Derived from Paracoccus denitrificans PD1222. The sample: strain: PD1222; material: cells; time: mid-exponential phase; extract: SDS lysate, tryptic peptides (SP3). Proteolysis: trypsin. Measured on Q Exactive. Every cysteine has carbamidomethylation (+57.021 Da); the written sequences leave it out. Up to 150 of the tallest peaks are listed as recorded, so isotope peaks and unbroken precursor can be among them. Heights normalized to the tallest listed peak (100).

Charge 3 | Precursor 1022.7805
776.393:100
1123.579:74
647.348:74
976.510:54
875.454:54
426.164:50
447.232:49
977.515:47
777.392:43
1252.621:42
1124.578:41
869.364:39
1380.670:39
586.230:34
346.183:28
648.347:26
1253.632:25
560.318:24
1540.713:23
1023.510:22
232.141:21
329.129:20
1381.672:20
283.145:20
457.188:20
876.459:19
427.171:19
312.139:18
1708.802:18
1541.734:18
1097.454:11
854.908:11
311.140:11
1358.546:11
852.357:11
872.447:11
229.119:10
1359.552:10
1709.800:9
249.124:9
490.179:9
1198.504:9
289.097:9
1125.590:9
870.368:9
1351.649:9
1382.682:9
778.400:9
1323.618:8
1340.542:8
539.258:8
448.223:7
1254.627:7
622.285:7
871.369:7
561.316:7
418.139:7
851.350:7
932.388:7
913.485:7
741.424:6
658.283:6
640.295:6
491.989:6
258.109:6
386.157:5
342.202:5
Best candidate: FYDLTNDPMTCPACGAEFTVESLTNGR - near certain, 99%
Mods: only the fixed ones | Molecular formula: C130H196N34O46S3 | Calculated monoisotopic mass: 3065.3205 Da | Precursor mass error: -0.3 ppm | Intensity explained: 89% | Bond coverage: 20 of 26 | Protein: TIGR02300 family protein (Pden_3675, A1B898) | Location: 19-45 | Protein's organism: Paracoccus denitrificans | Order not fixed by the main ion series: F1-Y2, N6-D7, P8-M9, P12-A13, G15-A16, G26-R27
Labelled peaks: 229.119 internal DL | 232.141 y2+ | 249.124 internal FT | 258.109 internal GAE | 283.145 a2+ | 289.097 internal ACG | 311.140 b2+ | 329.129 internal CPA | 346.183 y3+ | 418.139 internal CGAE | 426.164 b3+ | 427.171 b3+ M+1 | 447.232 y4+ | 457.188 internal PACGA | 490.179 internal PMTC | 539.258 b4+ | 560.318 y5+ | 586.230 internal PACGAE | 622.285 b5-H2O+ | 640.295 b5+ | 647.348 y6+ | 648.347 y6+ M+1 | 776.393 y7+ | 777.392 y7+ M+1 | 778.400 y7+ M+2 | 851.350 b7-H2O+ | 854.908 y16++ | 869.364 b7+ | 870.368 b7+ M+1 | 871.369 b7+ M+2 | 875.454 y8+ | 876.459 y8+ M+1 | 976.510 y9+ | 977.515 y9+ M+1 | 1097.454 b9+ | 1123.579 y10+ | 1124.578 y10+ M+1 | 1125.590 y10+ M+2 | 1198.504 b10+ | 1252.621 y11+ | 1253.632 y11+ M+1 | 1254.627 y11+ M+2 | 1340.542 b11-H2O+ | 1358.546 b11+ | 1359.552 b11+ M+1 | 1380.670 y13+ | 1381.672 y13+ M+1 | 1382.682 y13+ M+2 | 1540.713 y14+ | 1708.802 y16+ | 1709.800 y16+ M+1